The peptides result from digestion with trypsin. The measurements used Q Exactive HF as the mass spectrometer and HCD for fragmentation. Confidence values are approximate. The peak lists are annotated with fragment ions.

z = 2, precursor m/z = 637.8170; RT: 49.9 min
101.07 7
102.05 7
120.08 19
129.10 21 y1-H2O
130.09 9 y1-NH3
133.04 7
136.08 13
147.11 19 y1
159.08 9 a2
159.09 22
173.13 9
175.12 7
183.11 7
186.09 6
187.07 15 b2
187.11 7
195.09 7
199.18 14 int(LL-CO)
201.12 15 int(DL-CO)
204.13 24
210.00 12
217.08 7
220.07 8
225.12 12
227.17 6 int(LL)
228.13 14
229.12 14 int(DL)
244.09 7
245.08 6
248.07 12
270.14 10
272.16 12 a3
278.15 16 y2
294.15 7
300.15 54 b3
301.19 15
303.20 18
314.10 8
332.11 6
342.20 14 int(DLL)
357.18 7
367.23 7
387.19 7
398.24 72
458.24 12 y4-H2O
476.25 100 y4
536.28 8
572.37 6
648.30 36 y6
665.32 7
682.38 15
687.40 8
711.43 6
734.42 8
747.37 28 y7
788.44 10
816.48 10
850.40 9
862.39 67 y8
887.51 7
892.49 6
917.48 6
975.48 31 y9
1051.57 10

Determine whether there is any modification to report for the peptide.
No modifications to list.

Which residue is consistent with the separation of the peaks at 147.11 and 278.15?
The spacing of 131.04 matches methionine (M), whose residue mass is 131.04.

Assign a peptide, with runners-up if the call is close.
ADLLDVGDPTMK
ID confidence: 0.99
Also possible: none in contention